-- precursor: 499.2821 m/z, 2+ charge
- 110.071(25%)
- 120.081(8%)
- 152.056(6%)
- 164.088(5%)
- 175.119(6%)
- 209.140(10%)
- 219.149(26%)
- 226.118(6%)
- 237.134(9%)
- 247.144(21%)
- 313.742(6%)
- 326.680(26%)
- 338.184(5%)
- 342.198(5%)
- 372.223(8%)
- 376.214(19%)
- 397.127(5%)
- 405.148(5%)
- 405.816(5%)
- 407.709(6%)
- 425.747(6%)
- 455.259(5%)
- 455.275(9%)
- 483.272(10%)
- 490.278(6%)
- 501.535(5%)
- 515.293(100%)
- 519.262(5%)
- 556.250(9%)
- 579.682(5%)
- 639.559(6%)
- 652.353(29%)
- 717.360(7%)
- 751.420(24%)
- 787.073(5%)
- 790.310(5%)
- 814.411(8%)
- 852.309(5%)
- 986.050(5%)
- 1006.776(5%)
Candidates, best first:
1. FVVHPVSGR (confidence 0.99)
Mods: none | Molecular formula: C46H72N14O11 | Theoretical neutral mass: 996.5505 Da | Error: -0.9 ppm | Explained intensity: 71% | Cleavages seen: 5 of 8 | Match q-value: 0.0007 | Protein: valine--tRNA ligase (CHLRE_12g537100v5, A0A2K3D577) | Position in protein: 583-591 | Protein's organism: Chlamydomonas reinhardtii | Residues whose order the peaks leave open: P5-G8
Ion assignments: Imm-H (110.071), Imm-F (120.081), y1 (175.119), int. VH-CO (209.140), a2 (219.149), int. VH (237.134), b2 (247.144), y6 2+ (326.680), y7 2+ (376.214), y8 2+ (425.747), a4 (455.275), b4 (483.272), precursor-H2O 2+ (490.278), y5 (515.293), y6 (652.353), y7 (751.420)

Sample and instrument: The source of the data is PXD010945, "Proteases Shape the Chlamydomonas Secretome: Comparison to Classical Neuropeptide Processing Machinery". The sample comes from Chlamydomonas reinhardtii. Sample details: material: soluble secretome of mating gametes; extract: SDS-PAGE gel slice, tryptic digest. Digestion: trypsin. MS/MS acquired on Orbitrap Fusion.